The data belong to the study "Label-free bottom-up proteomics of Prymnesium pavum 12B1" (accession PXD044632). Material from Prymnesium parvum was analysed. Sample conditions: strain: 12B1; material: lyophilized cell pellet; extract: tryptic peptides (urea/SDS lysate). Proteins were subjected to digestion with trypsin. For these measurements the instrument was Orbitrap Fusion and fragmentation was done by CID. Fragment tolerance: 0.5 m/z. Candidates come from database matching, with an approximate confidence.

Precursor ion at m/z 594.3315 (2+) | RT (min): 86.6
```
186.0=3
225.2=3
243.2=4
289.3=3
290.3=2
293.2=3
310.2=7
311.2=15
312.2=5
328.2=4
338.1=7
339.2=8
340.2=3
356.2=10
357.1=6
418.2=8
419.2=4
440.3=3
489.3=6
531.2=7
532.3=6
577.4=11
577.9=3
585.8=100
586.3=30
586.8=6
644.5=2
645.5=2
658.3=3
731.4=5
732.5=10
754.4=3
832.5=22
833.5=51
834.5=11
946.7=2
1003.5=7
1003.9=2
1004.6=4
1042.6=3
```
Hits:
* ANGITSILEAAK, 99%
Formula: C51H90N14O18
Mass error: -6.1 ppm
Bond coverage: 8 of 11
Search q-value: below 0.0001
Taxon: Prymnesium parvum
Order not shown by the fragments: A1-N2, A10-K12
Identified fragments: 832.5 (y8), 356.2 (b4), 339.2 (b4-NH3), 418.2 (y4), 531.2 (y5), 338.1 (b4-H2O), 731.4 (y7), 328.2 (a4), 243.2 (b3), 289.3 (y3), 440.3 (b5-NH3), 186.0 (b2), 225.2 (b3-H2O), 644.5 (y6)